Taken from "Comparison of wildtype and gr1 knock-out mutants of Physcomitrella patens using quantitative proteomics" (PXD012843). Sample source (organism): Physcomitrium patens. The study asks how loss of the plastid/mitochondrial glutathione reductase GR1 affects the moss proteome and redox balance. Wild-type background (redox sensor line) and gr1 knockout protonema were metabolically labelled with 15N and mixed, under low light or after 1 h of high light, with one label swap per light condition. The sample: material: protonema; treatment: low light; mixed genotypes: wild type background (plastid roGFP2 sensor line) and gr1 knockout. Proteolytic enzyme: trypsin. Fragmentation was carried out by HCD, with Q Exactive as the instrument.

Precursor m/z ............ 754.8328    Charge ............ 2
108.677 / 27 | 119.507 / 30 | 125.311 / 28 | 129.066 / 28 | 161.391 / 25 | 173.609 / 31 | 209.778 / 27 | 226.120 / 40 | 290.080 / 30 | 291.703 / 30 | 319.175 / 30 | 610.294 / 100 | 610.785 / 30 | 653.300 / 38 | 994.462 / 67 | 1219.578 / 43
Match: EC(+57.02)PQGANVGGGYGSR
Match confidence: 90%
Modifications: carbamidomethylation on C2; Molecular formula: C60H93N21O23S; Calculated mass: 1507.6474 Da; Matched intensity: 62%; Bond coverage: 4 of 14; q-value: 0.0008; Order not fixed by the main ion series: E1-C2, P3-Q4, G5-V8, G9-Y12, G13-R15
Fragment ions: int GA = 129.066, int PQ = 226.120, b2 = 290.080, y3 = 319.175, y13^2+ = 610.294, y7 = 653.300, y11 = 994.462, y13 = 1219.578